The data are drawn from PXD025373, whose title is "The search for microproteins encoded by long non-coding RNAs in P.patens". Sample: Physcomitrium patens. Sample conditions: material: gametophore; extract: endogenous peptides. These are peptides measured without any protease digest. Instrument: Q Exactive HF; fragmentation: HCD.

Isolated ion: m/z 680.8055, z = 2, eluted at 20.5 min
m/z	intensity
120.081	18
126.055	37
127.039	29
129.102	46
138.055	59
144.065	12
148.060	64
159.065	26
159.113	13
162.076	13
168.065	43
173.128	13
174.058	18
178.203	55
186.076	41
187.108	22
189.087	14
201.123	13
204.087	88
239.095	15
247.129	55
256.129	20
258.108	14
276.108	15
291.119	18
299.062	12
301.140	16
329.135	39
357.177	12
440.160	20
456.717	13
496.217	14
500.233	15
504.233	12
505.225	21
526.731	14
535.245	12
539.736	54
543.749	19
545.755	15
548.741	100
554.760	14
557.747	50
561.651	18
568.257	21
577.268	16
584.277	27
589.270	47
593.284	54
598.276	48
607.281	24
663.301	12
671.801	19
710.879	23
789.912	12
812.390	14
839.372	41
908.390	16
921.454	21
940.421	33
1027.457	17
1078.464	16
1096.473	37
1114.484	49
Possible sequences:
1. [Acetyl]-MEHKDGVTSSVE (prob. 99%)
Theoretical neutral mass: 1359.5976 Da
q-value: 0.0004
Protein: Uncharacterized protein (PHYPA_017481, A0A2K1JM83)
Species: Physcomitrium patens
Observed mass: 1359.596 Da
Assigned peaks: 148.060 [y1], 247.129 [y2], 921.454 [y9], 174.058 [b1], 440.160 [b3], 568.257 [b4], 839.372 [b7], 940.421 [b8], 1027.457 [b9], 1114.484 [b10], 557.747 [b10^2], 607.281 [b11^2], 504.233 [y5-H2O], 505.225 [b9-H2O^2], 1096.473 [b10-H2O], 548.741 [b10-H2O^2], 598.276 [b11-H2O^2], 671.801 [p-H2O^2]